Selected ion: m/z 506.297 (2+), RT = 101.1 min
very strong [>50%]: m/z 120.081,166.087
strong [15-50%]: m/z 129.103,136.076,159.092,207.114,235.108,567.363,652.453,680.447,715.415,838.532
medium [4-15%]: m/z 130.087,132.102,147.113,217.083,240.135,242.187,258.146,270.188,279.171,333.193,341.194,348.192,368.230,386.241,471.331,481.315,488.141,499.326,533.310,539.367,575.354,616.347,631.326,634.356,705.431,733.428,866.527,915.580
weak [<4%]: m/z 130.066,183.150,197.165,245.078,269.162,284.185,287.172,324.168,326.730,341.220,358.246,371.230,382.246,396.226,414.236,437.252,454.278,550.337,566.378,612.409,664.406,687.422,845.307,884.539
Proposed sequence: AYLKGTVLF
Confidence: near certain
PTMs: none
Formula: C50H78N10O12
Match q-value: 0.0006
From protein: Nuclear receptor subfamily 0 group B member 1 (NR0B1, P51843)
Location: 379-387
Protein's organism: Homo sapiens
Measured neutral mass: 1010.579 Da
Order not shown by the fragments: A1-Y2, K4-G5
Interpreted peaks:
mz,ion
120.08,imm(F)
136.08,imm(Y)
166.09,y1
207.11,a2
235.11,b2
240.14,GTV-H2O internal
242.19,LK internal
258.15,GTV internal
269.16,KGT-H2O internal
279.17,y2
287.17,KGT internal
348.19,b3
371.23,GTVL internal
386.24,KGTV internal
533.31,b5
616.35,b6-H2O
634.36,b6
664.41,y6
705.43,a7
715.42,b7-H2O
733.43,b7

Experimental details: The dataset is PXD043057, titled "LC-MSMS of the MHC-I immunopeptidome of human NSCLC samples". Sample from Homo sapiens. Sample conditions: material: lung tumor tissue; clinical group: non-small cell lung carcinoma; extract: MHC class I immunoprecipitation (W6/32), eluted peptides. Enzyme field: none; sample not digested. Recorded on orbitrap.